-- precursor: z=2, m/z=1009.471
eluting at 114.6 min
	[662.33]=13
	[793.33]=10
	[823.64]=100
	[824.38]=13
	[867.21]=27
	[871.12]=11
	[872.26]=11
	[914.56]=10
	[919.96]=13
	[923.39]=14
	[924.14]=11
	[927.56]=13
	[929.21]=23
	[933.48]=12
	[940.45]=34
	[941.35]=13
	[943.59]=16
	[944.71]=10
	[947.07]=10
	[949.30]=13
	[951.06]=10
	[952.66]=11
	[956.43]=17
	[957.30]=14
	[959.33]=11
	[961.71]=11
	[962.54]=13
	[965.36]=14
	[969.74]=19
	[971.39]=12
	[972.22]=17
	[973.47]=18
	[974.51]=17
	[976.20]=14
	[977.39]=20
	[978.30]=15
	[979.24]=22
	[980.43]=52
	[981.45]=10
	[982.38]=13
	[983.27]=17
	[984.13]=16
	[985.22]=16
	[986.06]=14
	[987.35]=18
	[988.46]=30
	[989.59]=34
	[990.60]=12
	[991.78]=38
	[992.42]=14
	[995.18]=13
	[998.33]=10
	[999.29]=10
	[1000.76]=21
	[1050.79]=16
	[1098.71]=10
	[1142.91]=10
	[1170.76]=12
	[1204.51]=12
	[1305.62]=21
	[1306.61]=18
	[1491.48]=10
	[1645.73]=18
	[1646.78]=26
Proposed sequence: ATLSPGWTTFYMSTSPN(deam)R [0.90]
Molecular formula: C90H132N22O29S
Explained intensity: 21%
Bonds covered: 7 of 17
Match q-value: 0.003
Species: Homo sapiens
Fragment ions: y6 = 662.33 | y7 = 793.33 | y8 = 956.43 | y10 = 1204.51 | y11 = 1305.62 | y12 = 1491.48 | y14 = 1645.73 | y14^2+ = 823.64 | precursor-H2O^2+ = 1000.76 | y11 isotope = 1306.61

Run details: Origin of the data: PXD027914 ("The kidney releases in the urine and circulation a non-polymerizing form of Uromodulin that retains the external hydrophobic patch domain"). The material is from Homo sapiens. Experimental condition: method: Orbitrap Fusion Lumos, trypsin digest, CID. The protease here was trypsin. Fragmentation | CID. Expect fragment mass errors of up to 0.5 m/z.